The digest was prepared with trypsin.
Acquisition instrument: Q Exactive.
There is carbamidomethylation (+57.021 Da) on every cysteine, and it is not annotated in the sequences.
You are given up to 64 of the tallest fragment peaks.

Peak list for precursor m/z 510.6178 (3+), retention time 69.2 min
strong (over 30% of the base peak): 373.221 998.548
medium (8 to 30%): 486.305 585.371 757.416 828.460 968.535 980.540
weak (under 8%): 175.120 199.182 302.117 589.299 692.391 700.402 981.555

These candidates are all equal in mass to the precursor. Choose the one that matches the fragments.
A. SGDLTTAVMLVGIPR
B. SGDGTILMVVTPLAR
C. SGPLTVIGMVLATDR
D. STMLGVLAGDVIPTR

It is D, STMLGVLAGDVIPTR. b and y ions matched in the spectrum: 1 for A, 1 for B, 1 for C and 8 for D.

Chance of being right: 0.99
Peak identities:
175.12,y1
302.12,b3-H2O
373.22,y3
486.31,y4
585.37,y5
589.30,b6
700.40,y6
757.42,y7
828.46,y8